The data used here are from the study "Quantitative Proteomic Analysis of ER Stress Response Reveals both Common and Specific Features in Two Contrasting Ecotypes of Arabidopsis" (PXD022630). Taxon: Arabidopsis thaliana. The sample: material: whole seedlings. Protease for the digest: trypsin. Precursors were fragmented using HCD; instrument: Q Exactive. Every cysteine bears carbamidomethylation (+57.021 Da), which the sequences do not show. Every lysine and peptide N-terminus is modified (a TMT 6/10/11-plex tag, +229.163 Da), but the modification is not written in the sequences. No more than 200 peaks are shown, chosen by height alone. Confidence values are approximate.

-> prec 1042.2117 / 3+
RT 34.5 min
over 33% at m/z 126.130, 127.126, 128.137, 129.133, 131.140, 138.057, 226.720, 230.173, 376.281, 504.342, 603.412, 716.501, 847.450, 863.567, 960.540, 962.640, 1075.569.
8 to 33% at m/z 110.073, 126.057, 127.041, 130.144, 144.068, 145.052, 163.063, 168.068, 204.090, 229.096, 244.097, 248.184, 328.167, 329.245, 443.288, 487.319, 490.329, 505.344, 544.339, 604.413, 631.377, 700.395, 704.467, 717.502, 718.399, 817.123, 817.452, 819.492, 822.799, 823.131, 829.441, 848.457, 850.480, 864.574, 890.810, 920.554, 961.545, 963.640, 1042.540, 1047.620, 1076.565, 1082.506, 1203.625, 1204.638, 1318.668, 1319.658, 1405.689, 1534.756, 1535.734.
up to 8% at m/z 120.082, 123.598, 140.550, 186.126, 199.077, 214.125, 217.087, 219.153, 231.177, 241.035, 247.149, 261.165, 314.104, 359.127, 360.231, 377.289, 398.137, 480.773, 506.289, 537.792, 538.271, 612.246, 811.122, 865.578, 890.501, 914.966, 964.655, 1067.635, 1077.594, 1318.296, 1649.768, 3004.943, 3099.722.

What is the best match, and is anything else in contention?
1. VNTSSELDQDSEDGENNVVFIVQK - almost certain, 99%

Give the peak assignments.
F immonium at 120.08; reporter ion at 126.13; reporter ion at 127.13; reporter ion at 128.14; reporter ion at 129.13; reporter ion at 130.14; reporter ion at 131.14; int(NV-CO) at 186.13; int(SE-H2O) at 199.08; int(NV) at 214.13; int(SE) at 217.09; int(VF-CO) at 219.15; int(NN) at 229.10; cleaved tag at 230.17; cleaved tag isotope at 231.18; int(DQ) at 244.10; int(VF) at 247.15; int(FI) at 261.17; int(NNV) at 328.17; b1 at 329.25; int(DQD) at 359.13; int(VFI) at 360.23; y1 at 376.28; y1 isotope at 377.29; b2 at 443.29; y2-NH3 at 487.32; y2 at 504.34; y2 isotope at 505.34; b3 at 544.34; y3 at 603.41; y3 isotope at 604.41; b4 at 631.38; b5-H2O at 700.40; y4 at 716.50; y4 isotope at 717.50; b5 at 718.40; b6-H2O at 829.44; b6 at 847.45; b6 isotope at 848.46; y5 at 863.57; y5 isotope at 864.57; y5 2nd isotope at 865.58; b7 at 960.54; b7 isotope at 961.55; y6 at 962.64; y6 isotope at 963.64; y6 2nd isotope at 964.66; b8 at 1075.57; b8 isotope at 1076.57; b9 at 1203.63; b9 isotope at 1204.64; b10 at 1318.67; b10 isotope at 1319.66; b11 at 1405.69; b12 at 1534.76; b12 isotope at 1535.73; b13 at 1649.77